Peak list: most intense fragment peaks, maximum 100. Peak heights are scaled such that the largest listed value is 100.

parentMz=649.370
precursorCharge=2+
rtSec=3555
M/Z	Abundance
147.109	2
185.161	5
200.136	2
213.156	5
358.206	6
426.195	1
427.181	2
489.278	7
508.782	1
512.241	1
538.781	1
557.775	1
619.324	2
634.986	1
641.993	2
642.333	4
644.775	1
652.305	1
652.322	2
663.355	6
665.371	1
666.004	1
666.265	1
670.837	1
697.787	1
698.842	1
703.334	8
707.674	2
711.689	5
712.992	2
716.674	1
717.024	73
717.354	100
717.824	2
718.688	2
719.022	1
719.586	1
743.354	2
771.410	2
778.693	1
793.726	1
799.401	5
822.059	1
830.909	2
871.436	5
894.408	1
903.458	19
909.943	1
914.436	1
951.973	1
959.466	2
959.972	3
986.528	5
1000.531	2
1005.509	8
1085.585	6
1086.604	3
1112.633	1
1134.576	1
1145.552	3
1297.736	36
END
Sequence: VIVSLEDLAPNK
Confidence: probable
Calculated mass: 1296.7289 Da
Cleavages seen: 3 of 11
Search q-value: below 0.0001
Precursor neutral mass: 1296.725 Da
Order taken from the database: V1-I2, S4-A9, P10-K12
Assignments:
mz,ion
213.156,b2
358.206,y3
986.528,y9
1085.585,y10
1297.736,prec

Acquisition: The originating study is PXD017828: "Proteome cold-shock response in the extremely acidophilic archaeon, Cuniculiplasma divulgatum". The sample comes from Cuniculiplasma divulgatum. The sample: strain: S5 (JCM 30642T); material: cells; medium: modified DSMZ medium 88. Proteins were proteolysed with trypsin.